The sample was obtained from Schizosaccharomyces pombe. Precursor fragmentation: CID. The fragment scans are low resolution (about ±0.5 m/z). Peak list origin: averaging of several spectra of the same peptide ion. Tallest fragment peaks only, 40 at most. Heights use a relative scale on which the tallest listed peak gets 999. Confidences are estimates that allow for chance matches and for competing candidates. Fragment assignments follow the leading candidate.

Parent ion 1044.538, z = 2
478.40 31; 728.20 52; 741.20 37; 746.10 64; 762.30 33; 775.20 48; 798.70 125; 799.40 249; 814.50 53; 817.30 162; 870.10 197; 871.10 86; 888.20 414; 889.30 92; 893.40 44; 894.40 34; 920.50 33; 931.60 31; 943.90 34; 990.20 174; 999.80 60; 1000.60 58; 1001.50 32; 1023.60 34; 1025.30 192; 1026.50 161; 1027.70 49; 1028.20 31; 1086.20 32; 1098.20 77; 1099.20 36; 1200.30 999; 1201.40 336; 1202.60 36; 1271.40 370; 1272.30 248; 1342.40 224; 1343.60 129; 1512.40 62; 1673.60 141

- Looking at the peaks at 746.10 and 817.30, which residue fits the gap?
  gap=71.20; residue=alanine (A); residue mass=71.04

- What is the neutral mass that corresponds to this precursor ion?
  2087.061 Da; that is (m/z − 1.00728) times 2.

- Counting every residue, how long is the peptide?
  Peptide length = 20 residues.

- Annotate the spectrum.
  y7: 762.30
y9 +PM: 990.20
y11 +PL: 1200.30
y12 +A: 1271.40
y13 +A: 1342.40
y15 +GI: 1512.40
y18++ +VVE: 920.50
b7: 746.10
b8 +A: 817.30
b9 +A: 888.20
y10-NH3: 1086.20
b9-H2O: 870.10
b9-H2O isotope: 871.10
b9 isotope: 889.30
y11 isotope: 1201.40
y12 isotope: 1272.30
y13 isotope: 1343.60

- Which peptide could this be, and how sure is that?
  FTVVEGIAAPLPMANVDTDK (0.99)

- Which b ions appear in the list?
  b7, b8 and b9.